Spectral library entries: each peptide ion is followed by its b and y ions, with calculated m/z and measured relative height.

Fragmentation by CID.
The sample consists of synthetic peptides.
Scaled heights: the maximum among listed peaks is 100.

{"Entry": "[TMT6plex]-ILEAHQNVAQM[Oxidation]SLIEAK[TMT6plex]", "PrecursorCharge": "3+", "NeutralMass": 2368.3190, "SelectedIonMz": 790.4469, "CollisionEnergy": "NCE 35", "mz": [343.2543, 345.2234, 376.2757, 397.2421, 447.3128, 456.3383, 461.2714, 518.7991, 567.8271, 576.3555, 582.8284, 585.3809, 603.3456, 656.4180, 667.3749, 689.4395, 724.9026, 740.8926, 784.4086, 793.4769, 802.5236, 840.9507, 857.4614, 889.5556, 892.9800, 897.4927, 921.5355, 962.0140, 997.5325, 1014.0433, 1035.5785, 1036.5909, 1134.6469, 1164.6495, 1205.6840, 1235.6866, 1333.7426, 1334.7551, 1448.7980], "intensity": [4, 2, 24, 5, 41, 4, 17, 45, 64, 84, 2, 22, 41, 12, 56, 88, 1, 55, 2, 5, 17, 50, 4, 29, 8, 100, 7, 64, 34, 4, 4, 16, 7, 11, 10, 14, 4, 4, 2], "ann": ["b1", "y4^2+", "y1", "b5^2+", "y2", "b2", "b6^2+", "y7^2+", "b8^2+", "y3", "y8^2+", "b3", "b9^2+", "b4", "b10^2+", "y4", "y11^2+", "b11^2+", "b12^2+", "b5", "y5", "b13^2+", "y13^2+", "y6", "y14^2+", "b14^2+", "b6", "b15^2+", "b16^2+", "y16^2+", "b7", "y7", "b8", "y8", "b9", "y9", "b10", "y10", "y11"]}

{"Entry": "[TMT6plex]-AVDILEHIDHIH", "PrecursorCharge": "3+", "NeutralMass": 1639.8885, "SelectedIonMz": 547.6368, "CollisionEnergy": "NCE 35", "mz": [156.0768, 269.1608, 386.1985, 400.2757, 406.2197, 450.7198, 504.2898, 507.2618, 515.3027, 521.2466, 560.8318, 563.8038, 618.3453, 628.3867, 634.3307, 686.8748, 741.4708, 743.4168, 771.3896, 870.5134, 900.4323, 1120.6564, 1235.6833], "intensity": [4, 4, 13, 1, 6, 3, 34, 4, 31, 11, 8, 21, 31, 13, 11, 89, 11, 100, 11, 17, 3, 1, 2], "ann": ["y1", "y2", "y6^2+", "b2", "y3", "y7^2+", "b7^2+", "y8^2+", "b3", "y4", "b8^2+", "y9^2+", "b9^2+", "b4", "y5", "b10^2+", "b5", "b11^2+", "y6", "b6", "y7", "b8", "b9"]}

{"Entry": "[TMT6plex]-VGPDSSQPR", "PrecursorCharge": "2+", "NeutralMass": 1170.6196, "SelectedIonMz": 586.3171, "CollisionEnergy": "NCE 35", "mz": [175.1190, 272.1717, 329.2386, 386.2601, 422.2014, 483.3128, 487.2623, 574.2944, 598.3398, 685.3718, 772.4039, 786.3741, 843.3955, 900.4624, 997.5152], "intensity": [2, 5, 17, 10, 1, 1, 3, 100, 77, 2, 4, 8, 36, 20, 2], "ann": ["y1", "y2", "b1", "b2", "y8^2+", "b3", "y4", "y5", "b4", "b5", "b6", "y7", "y8", "b7", "b8"]}

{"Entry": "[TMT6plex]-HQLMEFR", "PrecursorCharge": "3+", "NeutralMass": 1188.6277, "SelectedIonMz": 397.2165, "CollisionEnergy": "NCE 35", "mz": [175.1190, 184.1182, 226.1186, 248.1475, 291.6389, 304.6895, 322.1874, 348.1809, 367.2291, 370.2097, 412.2102, 434.7310, 451.2299, 495.2877, 508.2653, 582.2704, 608.3718, 695.3545, 739.4122, 823.4131], "intensity": [12, 2, 1, 89, 13, 85, 60, 12, 88, 24, 5, 37, 51, 48, 11, 100, 13, 22, 1, 1], "ann": ["y1", "b1^2+", "y3^2+", "b2^2+", "y4^2+", "b3^2+", "y2", "y5^2+", "b1", "b4^2+", "y6^2+", "b5^2+", "y3", "b2", "b6^2+", "y4", "b3", "y5", "b4", "y6"]}

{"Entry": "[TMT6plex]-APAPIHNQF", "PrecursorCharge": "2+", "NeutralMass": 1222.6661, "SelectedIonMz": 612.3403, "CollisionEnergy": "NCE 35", "mz": [273.1270, 294.1448, 301.2073, 408.1878, 408.7501, 462.2403, 465.7716, 469.2972, 529.8008, 545.2466, 566.3500, 679.4340, 755.3835, 816.4929, 923.4734, 930.5359], "intensity": [4, 2, 13, 8, 29, 1, 55, 21, 100, 23, 2, 51, 13, 40, 16, 7], "ann": ["y4^2+", "y2", "b1", "y3", "b6^2+", "y8^2+", "b7^2+", "b3", "b8^2+", "y4", "b4", "b5", "y6", "b6", "y8", "b7"]}

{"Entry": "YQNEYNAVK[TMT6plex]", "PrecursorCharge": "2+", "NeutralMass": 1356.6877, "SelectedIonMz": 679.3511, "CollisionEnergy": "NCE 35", "mz": [292.1292, 330.7157, 376.2757, 406.1721, 475.3441, 476.7687, 533.7902, 535.2147, 546.3813, 597.8195, 660.4242, 698.2780, 812.3210, 823.4875, 883.3581, 952.5301, 982.4265, 1066.5730], "intensity": [13, 3, 100, 3, 98, 26, 11, 27, 34, 8, 62, 8, 11, 47, 26, 15, 26, 47], "ann": ["b2", "y4^2+", "y1", "b3", "y2", "y6^2+", "y7^2+", "b4", "y3", "y8^2+", "y4", "b5", "b6", "y5", "b7", "y6", "b8", "y7"]}

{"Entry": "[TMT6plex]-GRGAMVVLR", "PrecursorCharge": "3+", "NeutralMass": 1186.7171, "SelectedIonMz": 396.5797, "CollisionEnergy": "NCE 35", "mz": [175.1190, 222.1500, 243.6736, 250.6608, 286.1793, 287.1917, 288.2030, 309.1938, 344.7124, 351.6996, 373.2231, 401.2338, 443.2928, 450.7680, 451.2737, 486.3398, 500.3142, 507.3100, 571.3514, 617.3803, 688.4174, 702.3918, 745.4389, 801.4603, 900.5287, 901.5400], "intensity": [32, 16, 2, 6, 8, 5, 15, 4, 6, 33, 10, 29, 6, 100, 52, 46, 3, 84, 2, 15, 4, 1, 7, 7, 9, 4], "ann": ["y1", "b2^2+", "y4^2+", "b3^2+", "b4^2+", "b1", "y2", "y5^2+", "y6^2+", "b5^2+", "y7^2+", "b6^2+", "b2", "b7^2+", "y8^2+", "y4", "b3", "b8^2+", "b4", "y5", "y6", "b5", "y7", "b6", "b7", "y8"]}

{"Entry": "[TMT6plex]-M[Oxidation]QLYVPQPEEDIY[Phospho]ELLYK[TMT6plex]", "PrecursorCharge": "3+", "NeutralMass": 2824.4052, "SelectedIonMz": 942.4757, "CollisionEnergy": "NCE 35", "mz": [376.2757, 377.2056, 447.7785, 505.2642, 539.3391, 569.2933, 618.3483, 625.8354, 652.4232, 683.3489, 747.8702, 765.5072, 781.4116, 812.3915, 860.9178, 880.4800, 894.5498, 924.9471, 973.4735, 977.5328, 1023.0077, 1104.5394, 1105.5913, 1137.5795, 1161.0814, 1202.6440, 1331.6866, 1365.6904, 1460.7292, 1575.7562, 1688.8403], "intensity": [41, 8, 2, 5, 62, 18, 7, 6, 23, 7, 7, 10, 26, 16, 38, 100, 24, 79, 59, 3, 18, 3, 28, 8, 3, 3, 2, 2, 2, 1, 2], "ann": ["y1", "b1", "y5^2+", "b2", "y2", "y6^2+", "b3", "y7^2+", "y3", "y8^2+", "y9^2+", "y4", "b4", "y10^2+", "y11^2+", "b5", "y5", "y12^2+", "y13^2+", "b6", "y14^2+", "y15^2+", "b7", "y6", "y16^2+", "b8", "b9", "y8", "b10", "b11", "b12"]}

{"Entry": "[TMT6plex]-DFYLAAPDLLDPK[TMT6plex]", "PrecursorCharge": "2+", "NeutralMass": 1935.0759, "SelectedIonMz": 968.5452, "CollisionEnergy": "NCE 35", "mz": [345.1971, 376.2757, 473.3285, 492.2656, 588.3555, 655.3289, 768.4130, 814.5236, 839.4501, 910.4872, 1026.6033, 1097.6404, 1122.5669, 1168.6775, 1235.6510, 1281.7616, 1348.7350, 1444.8250, 1463.7620, 1591.8933], "intensity": [2, 4, 100, 3, 3, 8, 13, 7, 22, 42, 23, 8, 11, 8, 3, 4, 6, 3, 98, 2], "ann": ["b1", "y1", "y2", "b2", "y3", "b3", "b4", "y5", "b5", "b6", "y7", "y8", "b8", "y9", "b9", "y10", "b10", "y11", "b11", "y12"]}

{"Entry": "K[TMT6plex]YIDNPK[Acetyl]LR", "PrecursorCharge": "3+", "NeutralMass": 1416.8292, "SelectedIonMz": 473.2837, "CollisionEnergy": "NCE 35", "mz": [175.1190, 229.6579, 261.1679, 278.1843, 288.2030, 317.7099, 335.2057, 375.2234, 392.7192, 432.2448, 449.2613, 458.3085, 480.7712, 521.3285, 530.7929, 555.3613, 565.8240, 622.3660, 634.4125, 669.4042, 749.4395, 784.4312, 863.4824, 897.5153, 960.5352], "intensity": [23, 25, 2, 72, 14, 18, 40, 44, 58, 83, 39, 27, 3, 94, 3, 100, 10, 33, 35, 22, 17, 40, 10, 1, 1], "ann": ["y1", "y3^2+", "b2^2+", "y4^2+", "y2", "b3^2+", "y5^2+", "b4^2+", "y6^2+", "b5^2+", "y7^2+", "y3", "b6^2+", "b2", "y8^2+", "y4", "b7^2+", "b8^2+", "b3", "y5", "b4", "y6", "b5", "y7", "b6"]}